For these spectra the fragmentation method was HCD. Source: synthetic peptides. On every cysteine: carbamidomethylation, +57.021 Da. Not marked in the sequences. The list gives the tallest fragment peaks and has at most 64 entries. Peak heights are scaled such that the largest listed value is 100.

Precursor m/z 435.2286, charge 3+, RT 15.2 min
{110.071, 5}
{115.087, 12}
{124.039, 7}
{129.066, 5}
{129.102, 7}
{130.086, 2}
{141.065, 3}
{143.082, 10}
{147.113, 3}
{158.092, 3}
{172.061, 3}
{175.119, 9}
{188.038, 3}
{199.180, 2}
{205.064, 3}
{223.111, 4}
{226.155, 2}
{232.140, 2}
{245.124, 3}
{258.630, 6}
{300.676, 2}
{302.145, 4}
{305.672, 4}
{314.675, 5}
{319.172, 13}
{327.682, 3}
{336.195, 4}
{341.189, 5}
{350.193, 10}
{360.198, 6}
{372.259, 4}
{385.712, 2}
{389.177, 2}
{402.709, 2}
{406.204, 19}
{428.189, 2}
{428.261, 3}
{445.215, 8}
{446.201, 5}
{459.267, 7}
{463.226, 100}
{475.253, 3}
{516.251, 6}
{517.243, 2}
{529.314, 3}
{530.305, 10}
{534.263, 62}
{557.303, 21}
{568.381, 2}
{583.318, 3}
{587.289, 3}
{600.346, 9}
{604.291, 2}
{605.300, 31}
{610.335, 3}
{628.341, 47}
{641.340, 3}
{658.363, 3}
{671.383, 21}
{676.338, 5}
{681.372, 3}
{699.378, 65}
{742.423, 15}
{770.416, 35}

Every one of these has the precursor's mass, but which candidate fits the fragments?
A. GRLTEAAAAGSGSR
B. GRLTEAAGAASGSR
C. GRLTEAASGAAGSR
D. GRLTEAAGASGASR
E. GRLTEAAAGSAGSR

The answer is A. Looking at matched b and y ions, we get 15 for A, 11 for B, 10 for C, 9 for D and 13 for E.

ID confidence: 0.99
Peak assignments: y5 = 463.226, b7 = 699.378, y6 = 534.263, b6 = 628.341, b8 = 770.416, y7 = 605.300, b5 = 557.303, a7 = 671.383, y4 = 406.204, a8 = 742.423, y3 = 319.172, int. AA-CO = 115.087, int. AA = 143.082, b7 2+ = 350.193, y1 = 175.119, a6 = 600.346, y5-H2O = 445.215, y6-H2O 2+ = 258.630, y6-H2O = 516.251, y5-NH3 = 446.201, y8 = 676.338, b6 2+ = 314.675, int. AG = 129.066, b7-H2O 2+ = 341.189, y5-H2O 2+ = 223.111, b6-H2O 2+ = 305.672, y3-NH3 = 302.145, y1-NH3 = 158.092, y2-NH3 = 245.124, b7-H2O = 681.372, b6-H2O = 610.335, y7-H2O = 587.289, b4 = 428.261, b8 2+ = 385.712, y4-NH3 = 389.177